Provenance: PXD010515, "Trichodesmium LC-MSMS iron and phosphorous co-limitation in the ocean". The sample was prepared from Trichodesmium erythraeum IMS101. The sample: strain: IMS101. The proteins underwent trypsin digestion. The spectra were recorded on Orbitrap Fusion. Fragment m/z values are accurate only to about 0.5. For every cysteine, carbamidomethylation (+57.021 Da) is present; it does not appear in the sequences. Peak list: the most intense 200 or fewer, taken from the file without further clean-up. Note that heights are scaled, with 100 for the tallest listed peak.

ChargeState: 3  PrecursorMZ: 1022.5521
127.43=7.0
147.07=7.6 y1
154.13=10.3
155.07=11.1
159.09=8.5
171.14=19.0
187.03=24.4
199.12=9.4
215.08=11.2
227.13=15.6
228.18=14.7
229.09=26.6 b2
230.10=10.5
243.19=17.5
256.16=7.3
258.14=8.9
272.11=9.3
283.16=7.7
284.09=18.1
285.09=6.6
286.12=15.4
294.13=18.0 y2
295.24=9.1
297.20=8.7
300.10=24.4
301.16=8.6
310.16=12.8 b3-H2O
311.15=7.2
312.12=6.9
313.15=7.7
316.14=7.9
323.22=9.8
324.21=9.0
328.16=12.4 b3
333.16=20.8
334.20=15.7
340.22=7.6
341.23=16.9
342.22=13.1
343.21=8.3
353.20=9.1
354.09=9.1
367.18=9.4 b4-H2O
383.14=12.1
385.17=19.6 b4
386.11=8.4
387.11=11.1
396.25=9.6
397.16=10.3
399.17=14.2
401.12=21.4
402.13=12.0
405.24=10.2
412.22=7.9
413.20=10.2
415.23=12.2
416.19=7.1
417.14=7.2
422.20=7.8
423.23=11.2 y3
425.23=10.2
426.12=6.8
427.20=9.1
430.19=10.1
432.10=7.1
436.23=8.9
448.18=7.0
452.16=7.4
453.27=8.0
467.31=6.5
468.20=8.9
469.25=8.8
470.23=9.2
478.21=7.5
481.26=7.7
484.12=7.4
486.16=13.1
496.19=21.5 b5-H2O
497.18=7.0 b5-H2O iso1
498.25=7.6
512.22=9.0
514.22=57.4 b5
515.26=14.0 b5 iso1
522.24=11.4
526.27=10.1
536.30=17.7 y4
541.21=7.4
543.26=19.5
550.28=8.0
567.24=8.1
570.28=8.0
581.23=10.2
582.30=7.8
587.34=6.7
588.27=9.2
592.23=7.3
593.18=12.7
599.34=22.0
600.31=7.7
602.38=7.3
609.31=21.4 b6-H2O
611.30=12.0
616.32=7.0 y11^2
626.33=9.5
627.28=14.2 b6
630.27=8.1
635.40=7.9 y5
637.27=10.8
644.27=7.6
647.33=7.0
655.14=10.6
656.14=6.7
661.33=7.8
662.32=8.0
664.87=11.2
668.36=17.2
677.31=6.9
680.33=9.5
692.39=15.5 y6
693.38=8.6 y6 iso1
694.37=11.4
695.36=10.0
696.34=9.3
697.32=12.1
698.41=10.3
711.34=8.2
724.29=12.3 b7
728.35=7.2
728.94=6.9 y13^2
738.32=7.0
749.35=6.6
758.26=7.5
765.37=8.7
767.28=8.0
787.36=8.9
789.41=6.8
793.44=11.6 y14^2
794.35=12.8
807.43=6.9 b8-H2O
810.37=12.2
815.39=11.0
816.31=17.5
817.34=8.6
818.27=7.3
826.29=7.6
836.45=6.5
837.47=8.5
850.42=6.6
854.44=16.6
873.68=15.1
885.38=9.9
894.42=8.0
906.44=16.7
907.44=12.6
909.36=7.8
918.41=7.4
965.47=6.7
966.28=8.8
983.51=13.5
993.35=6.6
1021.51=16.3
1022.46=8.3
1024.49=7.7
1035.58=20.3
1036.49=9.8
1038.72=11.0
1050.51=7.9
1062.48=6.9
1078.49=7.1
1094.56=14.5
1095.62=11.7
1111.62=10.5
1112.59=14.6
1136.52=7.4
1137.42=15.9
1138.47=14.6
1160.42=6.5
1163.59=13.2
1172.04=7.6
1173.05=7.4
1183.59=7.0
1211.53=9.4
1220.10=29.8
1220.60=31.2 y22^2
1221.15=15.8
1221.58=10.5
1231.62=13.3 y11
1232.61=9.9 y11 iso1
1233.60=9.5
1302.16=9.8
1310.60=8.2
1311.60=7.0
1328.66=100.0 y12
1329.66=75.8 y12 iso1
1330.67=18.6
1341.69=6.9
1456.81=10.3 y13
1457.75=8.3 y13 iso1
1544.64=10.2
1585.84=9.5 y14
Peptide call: IDVGELPTLSDLNLEKPPLNSQGVLEFK 99%
Calculated mass: 3064.6332 Da
Bond coverage: 16 of 27
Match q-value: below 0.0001
Protein match: Cryptochrome DASH (Tery_4538, Q10W56)
Location: 184-211
Taxon: Trichodesmium erythraeum
Precursor neutral mass: 3064.634 Da
Stretches of unproven order: I1-D2, T8-L14, P18-Q22